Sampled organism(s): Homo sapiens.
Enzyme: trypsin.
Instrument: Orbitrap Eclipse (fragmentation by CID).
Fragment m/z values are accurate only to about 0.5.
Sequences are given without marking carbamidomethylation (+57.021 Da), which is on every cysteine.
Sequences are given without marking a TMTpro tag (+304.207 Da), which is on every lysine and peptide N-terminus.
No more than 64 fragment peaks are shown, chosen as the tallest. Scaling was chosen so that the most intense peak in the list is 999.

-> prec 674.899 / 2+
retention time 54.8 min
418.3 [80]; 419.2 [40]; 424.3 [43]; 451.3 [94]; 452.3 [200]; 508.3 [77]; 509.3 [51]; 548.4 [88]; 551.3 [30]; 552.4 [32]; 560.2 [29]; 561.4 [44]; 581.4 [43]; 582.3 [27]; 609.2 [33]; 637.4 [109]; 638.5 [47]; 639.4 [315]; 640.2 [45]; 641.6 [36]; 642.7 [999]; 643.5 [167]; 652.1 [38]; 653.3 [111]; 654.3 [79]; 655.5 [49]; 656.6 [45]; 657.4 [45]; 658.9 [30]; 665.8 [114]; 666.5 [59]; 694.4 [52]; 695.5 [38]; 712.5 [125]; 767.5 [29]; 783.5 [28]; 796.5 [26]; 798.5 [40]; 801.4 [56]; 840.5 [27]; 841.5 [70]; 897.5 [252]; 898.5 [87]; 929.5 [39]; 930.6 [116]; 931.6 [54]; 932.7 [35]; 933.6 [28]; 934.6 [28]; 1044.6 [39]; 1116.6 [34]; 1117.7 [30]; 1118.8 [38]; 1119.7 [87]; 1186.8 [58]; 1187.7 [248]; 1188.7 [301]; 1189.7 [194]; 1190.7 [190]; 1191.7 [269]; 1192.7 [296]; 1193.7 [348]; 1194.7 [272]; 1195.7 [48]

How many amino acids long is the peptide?
7 residues in total.

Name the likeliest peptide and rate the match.
  FGQGFGK: firm

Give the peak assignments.
m/z 424.3: a1
m/z 451.3: y1
m/z 452.3: b1
m/z 508.3: y2
m/z 509.3: b2
m/z 637.4: b3
m/z 665.8: parent-H2O++
m/z 694.4: b4
m/z 712.5: y4
m/z 840.5: y5
m/z 841.5: b5
m/z 897.5: y6
m/z 898.5: b6